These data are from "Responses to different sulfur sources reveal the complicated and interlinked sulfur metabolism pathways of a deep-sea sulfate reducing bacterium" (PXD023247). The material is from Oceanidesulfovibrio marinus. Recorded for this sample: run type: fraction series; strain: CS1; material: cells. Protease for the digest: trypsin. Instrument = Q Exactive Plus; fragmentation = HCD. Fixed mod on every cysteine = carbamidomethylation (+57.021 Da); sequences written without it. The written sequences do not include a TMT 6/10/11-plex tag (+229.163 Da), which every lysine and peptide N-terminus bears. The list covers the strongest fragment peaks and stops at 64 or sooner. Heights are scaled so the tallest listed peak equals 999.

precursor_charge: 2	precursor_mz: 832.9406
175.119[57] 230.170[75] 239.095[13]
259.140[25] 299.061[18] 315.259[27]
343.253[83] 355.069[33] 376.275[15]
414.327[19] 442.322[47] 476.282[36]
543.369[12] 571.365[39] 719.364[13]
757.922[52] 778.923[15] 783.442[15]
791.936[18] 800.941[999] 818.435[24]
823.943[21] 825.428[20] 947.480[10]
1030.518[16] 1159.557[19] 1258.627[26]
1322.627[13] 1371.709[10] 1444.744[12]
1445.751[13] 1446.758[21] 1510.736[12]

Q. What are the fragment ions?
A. 175.119 [y1] | 476.282 [y4] | 719.364 [y7] | 818.435 [y8] | 947.480 [y9] | 1322.627 [y12] | 343.253 [b1] | 442.322 [b2] | 571.365 [b3] | 259.140 [y2-NH3] | 1030.518 [y10-CH4SO] | 1159.557 [y11-CH4SO] | 1258.627 [y12-CH4SO] | 783.442 [b5-CH4SO] | 1371.709 [b11-H2O] | 315.259 [a1] | 414.327 [a2] | 543.369 [a3] | 800.941 [precursor-CH4SO²⁺] | 230.170 [intact tag]

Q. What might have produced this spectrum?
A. LVEM[+15.9949]EVGGETVTR - 99%